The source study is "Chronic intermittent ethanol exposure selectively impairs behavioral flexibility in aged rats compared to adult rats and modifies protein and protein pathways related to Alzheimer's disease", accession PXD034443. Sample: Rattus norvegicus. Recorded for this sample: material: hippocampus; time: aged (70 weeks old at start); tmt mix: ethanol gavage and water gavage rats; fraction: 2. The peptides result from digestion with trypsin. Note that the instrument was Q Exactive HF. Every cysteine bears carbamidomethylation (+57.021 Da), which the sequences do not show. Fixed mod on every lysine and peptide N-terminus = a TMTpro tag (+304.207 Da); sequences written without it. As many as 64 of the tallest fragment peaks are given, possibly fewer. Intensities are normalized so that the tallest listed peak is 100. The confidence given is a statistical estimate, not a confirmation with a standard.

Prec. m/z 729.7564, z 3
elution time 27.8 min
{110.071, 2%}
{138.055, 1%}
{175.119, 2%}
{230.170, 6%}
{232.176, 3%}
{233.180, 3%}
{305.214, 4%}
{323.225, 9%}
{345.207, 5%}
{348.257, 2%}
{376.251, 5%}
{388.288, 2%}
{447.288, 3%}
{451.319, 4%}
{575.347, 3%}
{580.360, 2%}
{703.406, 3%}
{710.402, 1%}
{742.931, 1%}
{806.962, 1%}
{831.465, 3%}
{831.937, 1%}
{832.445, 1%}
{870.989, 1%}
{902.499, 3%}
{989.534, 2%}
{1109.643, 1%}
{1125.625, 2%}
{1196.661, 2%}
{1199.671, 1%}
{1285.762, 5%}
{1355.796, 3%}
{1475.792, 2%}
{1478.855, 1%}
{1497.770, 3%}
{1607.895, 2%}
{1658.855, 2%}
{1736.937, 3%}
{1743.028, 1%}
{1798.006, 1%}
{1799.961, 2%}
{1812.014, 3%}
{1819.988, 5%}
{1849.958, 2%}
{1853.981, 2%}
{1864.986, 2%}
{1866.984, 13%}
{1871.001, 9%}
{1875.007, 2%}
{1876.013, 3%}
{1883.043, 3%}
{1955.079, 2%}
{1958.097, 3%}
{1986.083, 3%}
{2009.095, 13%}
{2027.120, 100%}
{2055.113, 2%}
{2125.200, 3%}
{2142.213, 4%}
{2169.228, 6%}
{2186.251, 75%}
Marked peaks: 451.319 is y(1) +K, 580.360 is y(2) +E, 1285.762 is y(6), 742.931 is y(8)^2+ +QA, 806.962 is y(9)^2+ +Q, 870.989 is y(10)^2+ +Q, 1812.014 is y(11) +A, 376.251 is b(1) +A, 447.288 is b(2) +A, 575.347 is b(3) +Q, 703.406 is b(4) +Q, 831.465 is b(5) +Q, 902.499 is b(6) +A, 989.534 is b(7) +S, 1478.855 is b(9) +GK, 1607.895 is b(10) +E, 1736.937 is b(11) +E, 348.257 is a(1), 305.214 is intact tag
Suggested sequence: AAQQQASGKEEK
How sure: very likely, 90%
Lower-ranked matches: none
Modified residues: only the fixed ones; Chemical formula: C75[13C]21H162N20[15N]6O30; Monoisotopic mass: 2186.2477 Da; Cleavages seen: 10 of 11; Protein match: Synapse-associated protein 1 (Syap1, A6K2N4); Protein positions: 228-239; Cleavage: one end was not made by the enzyme